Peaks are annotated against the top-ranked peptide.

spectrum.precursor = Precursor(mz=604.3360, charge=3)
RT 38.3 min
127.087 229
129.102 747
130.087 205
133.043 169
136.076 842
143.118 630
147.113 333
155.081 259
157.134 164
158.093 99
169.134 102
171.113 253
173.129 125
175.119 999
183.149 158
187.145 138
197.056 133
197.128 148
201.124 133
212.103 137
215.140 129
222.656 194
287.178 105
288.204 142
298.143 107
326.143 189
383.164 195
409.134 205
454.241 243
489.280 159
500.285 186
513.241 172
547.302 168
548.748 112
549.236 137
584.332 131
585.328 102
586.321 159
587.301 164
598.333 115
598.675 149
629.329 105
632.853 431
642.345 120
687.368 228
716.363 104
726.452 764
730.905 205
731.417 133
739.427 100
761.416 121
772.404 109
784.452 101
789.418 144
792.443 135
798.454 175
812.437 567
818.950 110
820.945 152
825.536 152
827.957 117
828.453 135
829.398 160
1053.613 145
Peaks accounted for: 175.119: y(1)+ +R | 222.656: y(3)++ +IR | 287.178: y(4)++ +E | 789.418: y(6)+ +SE | 500.285: y(8)++ +PI | 584.332: y(10)++ +PA | 632.853: y(11)++ +P | 739.427: y(13)++ +GR | 820.945: y(14)++ +Y | 585.328: y(15)+++ +L | 171.113: b(2)+ +GL | 547.302: b(5)+ +YGR | 812.437: b(8)+ +PPA | 818.950: b(15)++ | 158.093: y(1)-NH3+ | 772.404: y(6)-NH3+ | 730.905: y(13)-NH3++ | 143.118: a(2)+ | 784.452: a(8)+ | 598.333: p-H2O+++ | 173.129: int. IS-CO | 201.124: int. IS | 136.076: immonium Y
Assignment: GLYGRPPAPISEEIRR [0.99]
Modifications: none
Chemical formula: C80H131N25O23
Monoisotopic mass: 1809.9850 Da
Bonds covered: 10 of 15

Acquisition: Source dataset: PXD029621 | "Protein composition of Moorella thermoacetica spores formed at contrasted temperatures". The sample is from Moorella thermoacetica ATCC 39073. The sample: strain: ATCC 39073; material: spores; treatment: sporulation at 55 °C; medium: meat liver agar; extract: total spore protein extract. Digestion of the proteins employed trypsin. Spectra from Exactive Plus, fragmentation method HCD.